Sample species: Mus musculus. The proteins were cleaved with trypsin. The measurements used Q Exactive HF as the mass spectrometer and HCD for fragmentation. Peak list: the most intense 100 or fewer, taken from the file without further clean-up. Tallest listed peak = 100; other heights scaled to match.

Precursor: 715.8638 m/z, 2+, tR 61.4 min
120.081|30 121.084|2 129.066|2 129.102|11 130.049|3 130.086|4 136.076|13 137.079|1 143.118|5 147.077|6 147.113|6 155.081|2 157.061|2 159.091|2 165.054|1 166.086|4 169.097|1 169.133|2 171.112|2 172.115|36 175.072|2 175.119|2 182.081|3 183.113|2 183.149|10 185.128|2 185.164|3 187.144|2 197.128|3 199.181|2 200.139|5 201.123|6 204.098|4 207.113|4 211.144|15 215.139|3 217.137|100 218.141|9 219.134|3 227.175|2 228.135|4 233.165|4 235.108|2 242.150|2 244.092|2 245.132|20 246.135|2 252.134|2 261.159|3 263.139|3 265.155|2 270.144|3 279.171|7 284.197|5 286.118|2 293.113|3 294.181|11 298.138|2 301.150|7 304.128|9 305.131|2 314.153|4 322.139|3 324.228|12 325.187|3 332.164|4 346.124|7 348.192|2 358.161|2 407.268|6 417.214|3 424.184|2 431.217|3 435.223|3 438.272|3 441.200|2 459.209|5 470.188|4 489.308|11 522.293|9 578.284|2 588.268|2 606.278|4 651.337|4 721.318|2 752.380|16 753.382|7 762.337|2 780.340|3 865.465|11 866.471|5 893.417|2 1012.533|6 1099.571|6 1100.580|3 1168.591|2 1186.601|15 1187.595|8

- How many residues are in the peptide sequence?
  Its length is 12 residues.

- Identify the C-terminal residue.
  Lysine (K)

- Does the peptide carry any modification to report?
  No, nothing to report.

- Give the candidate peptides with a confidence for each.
  MLSSFLTEDLFK (confident)

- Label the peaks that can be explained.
  y(1) at 147.11 | y(2) at 294.18 | y(3) at 407.27 | y(4) at 522.29 | y(5) at 651.34 | y(6) at 752.38 | y(7) at 865.47 | y(8) at 1012.53 | y(9) at 1099.57 | y(10) at 1186.60 | b(2) at 245.13 | b(3) at 332.16 | y(1)-H2O at 129.10 | y(1)-NH3 at 130.09 | y(10)-H2O at 1168.59 | b(3)-H2O at 314.15 | a(2) at 217.14 | int SS-CO at 147.08 | int SS-H2O at 157.06 | int SS at 175.07 | int LS-H2O at 183.11 | int LT-CO at 187.14 | int LT-H2O at 197.13 | int LS at 201.12 | int SF-CO at 207.11 | int LT at 215.14 | int FL-CO at 233.17 | int SF at 235.11 | int FL at 261.16 | int SSF-H2O at 304.13 | int SSF at 322.14 | int TED at 346.12 | int SFL at 348.19 | int EDL at 358.16 | int LSSF at 435.22 | int LTED at 459.21 | Imm-F at 120.08 | Imm-F+i at 121.08 | a(2)+i at 218.14 | b(2)+i at 246.14 | int SSF-H2O+i at 305.13 | y(6)+i at 753.38 | y(7)+i at 866.47 | y(9)+i at 1100.58 | y(10)+i at 1187.60

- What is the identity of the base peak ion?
  It is a(2) at m/z 217.137: the first 2 residues (ML), charge 1+, minus CO.

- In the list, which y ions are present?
  y1, y2, y3, y4, y5, y6, y7, y8, y9 and y10.